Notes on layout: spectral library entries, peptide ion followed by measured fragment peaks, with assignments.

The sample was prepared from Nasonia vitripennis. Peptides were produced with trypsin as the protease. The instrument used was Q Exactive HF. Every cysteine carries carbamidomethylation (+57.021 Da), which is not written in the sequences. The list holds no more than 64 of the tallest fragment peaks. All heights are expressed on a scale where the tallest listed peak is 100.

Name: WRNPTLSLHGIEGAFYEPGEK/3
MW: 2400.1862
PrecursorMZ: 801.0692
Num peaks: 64
171.149 10
187.071 8
199.145 8
204.134 8
235.144 36
263.139 73
270.181 6
284.123 11 int. EPG
333.177 6 y3
334.175 12
362.207 62
390.198 8
430.229 100 y4
433.237 21
461.275 13
471.305 7
490.265 12
532.312 9
539.299 15
553.300 19 b9++
559.272 7 y5
581.809 51 b10++
589.334 11
600.335 41
603.350 7
624.353 10
638.351 21 b11++
671.405 18
672.387 7
702.405 9
702.872 26 b12++
717.337 13 y13++
722.337 9 y6
731.385 11 b13++
742.421 7
766.900 18 b14++
795.065 7 prec-H2O+++
795.396 12 prec-NH3+++
798.436 64
826.942 7
837.436 6 b7-H2O
840.436 18 b15++
855.449 18 b7
869.402 12 y7
899.482 73
921.970 10 b16++
922.470 13 b16++ iso1
940.545 19
968.531 57 b8
970.549 20
986.489 31 b17++
997.459 25 y9
1009.516 7
1012.564 20
1013.580 10
1069.588 84
1105.587 8 b9
1126.504 26 y10
1133.622 14
1140.626 72
1239.695 30
1296.611 38 y12
1338.764 15
1433.678 7 y13
Est. probability: 99%

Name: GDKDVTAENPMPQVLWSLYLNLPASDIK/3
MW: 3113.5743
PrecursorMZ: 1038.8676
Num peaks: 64
226.118 26 int. PQ
228.133 5 int. QV
260.197 9 y2
325.187 31 int. PQV
343.142 6 int. NPM
369.190 5
371.154 13 int. PASD
375.223 5 y3
416.177 9 b4
438.271 17 int. PQVL
462.256 8 y4
484.238 10 int. PASDI
515.243 10 b5
553.283 8 int. PMPQV
598.281 6 b6-H2O
612.339 6 y6-H2O
616.289 7 b6
624.348 9 int. PQVLW
630.346 100 y6
666.368 8 int. PMPQVL
667.327 5
687.327 8 b7
711.378 8 int. PQVLWS
733.344 5
741.853 7 b14++
742.354 7 b14++ iso1
743.436 25 y7
798.377 8
816.371 13 b8
824.445 5
840.443 6 y8-NH3
852.437 7
857.472 57 y8
868.428 5
869.421 5
874.428 5
891.432 5 b16++
913.401 5
925.440 5
926.441 5
930.414 22 b9
968.453 6
970.556 58 y9
979.036 5 y17++
987.521 7
1007.054 6
1056.467 6
1057.458 6
1133.619 79 y10
1140.523 5
1141.483 7 b11-NH3
1158.507 31 b11
1184.518 5
1186.519 6
1246.701 31 y11
1298.596 5
1299.581 6
1328.711 5
1333.736 57 y12
1482.689 10 b14
1519.818 36 y13
1595.771 14 b15
1632.897 15 y14
1957.094 9 y17
Est. probability: 99%

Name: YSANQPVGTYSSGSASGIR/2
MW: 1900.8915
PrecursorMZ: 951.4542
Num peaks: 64
136.076 5 imm Y
138.055 3
175.119 5 y1
204.087 7
204.135 5
226.119 8 int. QP
230.150 3
233.093 3 b2-H2O
243.110 8 int. NQ
251.103 6 b2
303.203 3
304.129 6 b3-H2O
314.146 5 int. ANQ
339.204 6
372.226 2
401.181 5 int. SANQ
436.185 8 b4
453.207 9
458.297 16
466.227 3
519.222 3
530.187 3
543.316 3
546.231 3 b5-H2O
547.220 7 b5-NH3
564.239 15 b5
641.397 18
647.346 6 y7
669.841 8 y14++
698.346 8
699.353 10
700.357 13
711.401 8
724.865 7 y15-H2O++
734.381 7 y8
741.384 5
759.389 13
760.379 5
821.406 13 y9
839.881 3
933.466 7
934.435 9
935.464 5
942.497 5
943.462 6
984.473 15 y10
1085.526 7 y11
1133.518 10
1134.549 7
1142.545 34 y12
1143.585 28
1144.605 14
1241.611 11 y13
1243.613 6
1261.618 8
1320.664 5 y14-H2O
1338.663 100 y14
1340.006 3
1359.694 3
1360.670 3
1430.734 3
1431.708 2
1433.717 3
1466.732 3 y15
Est. probability: 99%

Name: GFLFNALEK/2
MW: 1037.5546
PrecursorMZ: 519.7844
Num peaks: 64
72.081 24
84.081 8 imm K-NH3
86.097 100 imm L/I
87.056 3 imm N
89.060 3
91.058 3
102.055 3 imm E
110.071 6
120.081 52 imm F
129.102 14 y1-H2O
130.065 8
130.086 5 y1-NH3
133.086 4
136.075 16
147.112 13 y1
149.045 3
157.097 3
157.133 5 int. AL-CO
159.090 4
167.055 11
168.056 3
173.128 5
175.119 8
177.102 73 a2
185.128 4 int. AL
185.164 5
187.144 3
199.180 13
205.097 33 b2
217.133 6
219.149 4
227.174 8
233.164 13 int. FL-CO
245.128 5
249.159 4
258.143 6 y2-H2O
261.160 4 int. FL
262.118 4 int. FN
272.135 7
276.155 8 y2
283.143 3
299.061 24
299.170 4 int. NAL
301.059 6
310.176 8
318.181 5 b3
333.154 10 int. FNA
344.977 3
345.976 5
359.028 3
360.029 4
360.196 3
389.238 6 y3
416.037 7
446.236 5 int. LFNA
460.277 6 y4
473.281 3
554.296 10
574.318 18 y5
700.415 5
721.386 34 y6
763.445 3
813.497 6
834.470 18 y7
Est. probability: 99%